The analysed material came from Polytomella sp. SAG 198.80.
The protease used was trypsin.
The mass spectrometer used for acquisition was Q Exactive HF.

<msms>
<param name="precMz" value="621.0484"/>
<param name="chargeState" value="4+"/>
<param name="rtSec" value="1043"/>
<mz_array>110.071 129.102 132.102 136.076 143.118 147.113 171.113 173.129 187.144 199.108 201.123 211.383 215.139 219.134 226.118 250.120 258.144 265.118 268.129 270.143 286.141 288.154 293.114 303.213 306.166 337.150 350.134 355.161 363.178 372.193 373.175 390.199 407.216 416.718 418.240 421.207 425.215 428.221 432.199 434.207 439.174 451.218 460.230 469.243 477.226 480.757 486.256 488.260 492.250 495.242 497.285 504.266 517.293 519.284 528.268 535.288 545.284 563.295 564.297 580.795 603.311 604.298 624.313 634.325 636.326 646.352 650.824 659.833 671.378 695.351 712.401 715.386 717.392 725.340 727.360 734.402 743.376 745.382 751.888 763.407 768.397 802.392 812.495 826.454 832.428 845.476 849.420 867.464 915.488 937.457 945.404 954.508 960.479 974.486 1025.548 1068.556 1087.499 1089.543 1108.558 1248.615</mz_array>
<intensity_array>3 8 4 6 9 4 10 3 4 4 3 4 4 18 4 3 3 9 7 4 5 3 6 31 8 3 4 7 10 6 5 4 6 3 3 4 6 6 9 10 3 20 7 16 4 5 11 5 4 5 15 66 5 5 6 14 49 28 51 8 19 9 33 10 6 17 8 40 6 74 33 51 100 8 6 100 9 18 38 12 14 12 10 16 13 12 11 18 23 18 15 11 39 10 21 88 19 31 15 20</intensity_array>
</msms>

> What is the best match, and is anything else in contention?
YEGVANDETLAASAEDKAEVDKR, 0.99

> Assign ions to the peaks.
717.39 -> y6 | 695.35 -> y13(2+) | 545.28 -> y9(2+) | 659.83 -> y12(2+) | 751.89 -> y14(2+) | 624.31 -> y11(2+) | 303.21 -> y2 | 1089.54 -> y9 | 646.35 -> y5 | 535.29 -> y15(3+) | 845.48 -> y7 | 265.12 -> a2 | 743.38 -> y14-17(2+) | 580.80 -> y10(2+) | 650.82 -> y12-18(2+) | 268.13 -> EGV-18 internal | 136.08 -> Imm-Y | 293.11 -> b2 | 286.14 -> EGV internal | 480.76 -> y8(2+) | 350.13 -> b3 | 418.24 -> y3

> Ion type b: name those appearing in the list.
b2 and b3.

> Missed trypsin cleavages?
2 skipped, after K17 and K22.

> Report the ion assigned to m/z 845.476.
m/z 845.476 is due to y7, that is, the last 7 residues (KAEVDKR), charge 1+.